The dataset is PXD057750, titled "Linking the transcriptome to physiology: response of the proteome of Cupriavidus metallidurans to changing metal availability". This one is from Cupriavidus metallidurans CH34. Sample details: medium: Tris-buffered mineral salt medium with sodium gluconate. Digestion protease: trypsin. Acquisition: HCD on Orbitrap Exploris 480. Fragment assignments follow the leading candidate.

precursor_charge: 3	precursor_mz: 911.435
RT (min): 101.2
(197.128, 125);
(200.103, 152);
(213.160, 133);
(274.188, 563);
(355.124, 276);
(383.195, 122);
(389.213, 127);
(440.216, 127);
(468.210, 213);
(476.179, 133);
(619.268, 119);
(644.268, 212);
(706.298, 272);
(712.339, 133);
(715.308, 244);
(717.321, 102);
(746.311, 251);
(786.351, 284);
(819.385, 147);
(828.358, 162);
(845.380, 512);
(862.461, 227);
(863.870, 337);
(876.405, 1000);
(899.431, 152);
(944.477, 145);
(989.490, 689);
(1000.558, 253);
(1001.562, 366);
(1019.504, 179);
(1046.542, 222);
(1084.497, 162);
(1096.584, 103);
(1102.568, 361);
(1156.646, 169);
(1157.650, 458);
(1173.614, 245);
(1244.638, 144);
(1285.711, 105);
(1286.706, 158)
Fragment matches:
197.13 VP internal
200.10 b2+
274.19 y2+
383.20 PVGE internal
389.21 y3+
440.22 PVGEG internal
476.18 AM[+15.9949]QE internal
619.27 y5+
706.30 y6+
746.31 b7+
819.39 y7+
828.36 b8-NH3+
845.38 b8+
876.41 y8+
989.49 y9+
1102.57 y10+
1173.61 y11+
1244.64 y12+
Candidate sequences: {"AQAM[+15.9949]QEAVPVGEGGM[+15.9949]AAILGLSDDDVR": "almost certain, 99%"}
Mods: oxidation on M4 and oxidation on M15
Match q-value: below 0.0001
Taxon: Cupriavidus metallidurans
Observed mass: 2731.283 Da
Residues whose order the peaks leave open: A1-Q2, A3-A7, P9-M15, V26-R27